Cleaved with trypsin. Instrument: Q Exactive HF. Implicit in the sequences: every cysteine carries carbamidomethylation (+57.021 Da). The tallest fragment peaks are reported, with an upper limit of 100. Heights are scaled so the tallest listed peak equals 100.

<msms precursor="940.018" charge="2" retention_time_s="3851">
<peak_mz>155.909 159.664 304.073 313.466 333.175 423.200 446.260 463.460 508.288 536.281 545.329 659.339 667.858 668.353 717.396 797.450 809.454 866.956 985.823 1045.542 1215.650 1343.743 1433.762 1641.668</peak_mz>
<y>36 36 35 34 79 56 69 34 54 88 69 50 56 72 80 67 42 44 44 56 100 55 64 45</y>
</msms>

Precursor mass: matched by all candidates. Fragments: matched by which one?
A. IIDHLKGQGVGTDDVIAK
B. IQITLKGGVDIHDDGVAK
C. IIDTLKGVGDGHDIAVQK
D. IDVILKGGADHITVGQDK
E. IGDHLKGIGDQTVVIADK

Choose E, IGDHLKGIGDQTVVIADK. Matches among the b and y ions: 3 for A, 1 for B, 1 for C, 2 for D and 14 for E.

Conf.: near certain, 99%
Identified fragments: 333.175 = y3; 446.260 = y4; 545.329 = y5; 1045.542 = y10; 1215.650 = y12; 1343.743 = y13; 797.450 = y15++; 423.200 = b4; 536.281 = b5; 667.858 = b13++; 1433.762 = b14; 717.396 = b14++; 809.454 = b16++; 866.956 = b17++; 659.339 = b13-NH3++; 508.288 = a5